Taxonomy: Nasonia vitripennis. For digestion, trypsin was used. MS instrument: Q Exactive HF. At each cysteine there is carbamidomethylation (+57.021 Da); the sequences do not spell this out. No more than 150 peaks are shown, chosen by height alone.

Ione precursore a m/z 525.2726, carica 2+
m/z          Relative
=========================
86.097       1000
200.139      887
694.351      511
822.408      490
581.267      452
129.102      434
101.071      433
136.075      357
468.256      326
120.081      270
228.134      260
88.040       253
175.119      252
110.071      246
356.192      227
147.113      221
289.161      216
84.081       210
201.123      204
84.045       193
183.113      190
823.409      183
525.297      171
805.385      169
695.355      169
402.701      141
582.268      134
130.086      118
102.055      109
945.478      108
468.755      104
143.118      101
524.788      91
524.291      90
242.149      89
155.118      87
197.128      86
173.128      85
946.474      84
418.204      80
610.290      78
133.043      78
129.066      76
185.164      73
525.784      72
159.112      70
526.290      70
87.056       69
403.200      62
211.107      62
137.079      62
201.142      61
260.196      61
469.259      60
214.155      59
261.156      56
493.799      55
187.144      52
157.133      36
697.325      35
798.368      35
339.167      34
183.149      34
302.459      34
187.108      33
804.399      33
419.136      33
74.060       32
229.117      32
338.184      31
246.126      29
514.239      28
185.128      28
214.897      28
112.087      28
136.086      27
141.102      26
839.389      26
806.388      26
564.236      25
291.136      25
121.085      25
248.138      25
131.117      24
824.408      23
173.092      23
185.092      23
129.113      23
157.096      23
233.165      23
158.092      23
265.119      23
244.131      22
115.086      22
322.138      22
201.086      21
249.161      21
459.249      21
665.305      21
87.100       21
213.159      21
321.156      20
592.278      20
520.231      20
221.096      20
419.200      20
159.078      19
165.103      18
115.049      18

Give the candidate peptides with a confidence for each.
1. NLQIYENR | 0.99

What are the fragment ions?
imm. E-H2O: 84.045
imm. L/I: 86.097
a1: 87.056
imm. L/I M+1: 87.100
imm. Q: 101.071
imm. E: 102.055
imm. R-NH3: 112.087
imm. R: 129.113
imm. Y: 136.075
imm. Y M+1: 137.079
y1-NH3: 158.092
y1: 175.119
a2: 200.139
a2 M+1: 201.142
b2-NH3: 211.107
int LQ-CO: 214.155
b2: 228.134
int LQ: 242.149
y2: 289.161
y4++: 291.136
b3-H2O: 338.184
b3-NH3: 339.167
b3: 356.192
y6-H2O++: 402.701
y6-H2O++ M+1: 403.200
y3: 418.204
y7-H2O++: 459.249
y4-NH3: 564.236
y4: 581.267
y4 M+1: 582.268
y5: 694.351
y5 M+1: 695.355
y6-H2O: 804.399
y6-NH3: 805.385
y6-NH3 M+1: 806.388
y6: 822.408
y6 M+1: 823.409
y6 M+2: 824.408

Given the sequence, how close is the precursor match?
We calculate m/z 525.2724, so the error is +0.5 ppm.

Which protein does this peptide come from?
Lamin Dm0 (100122279, A0A7M7GAW3), residues 153 to 160.

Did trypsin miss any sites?
Missed sites: 0.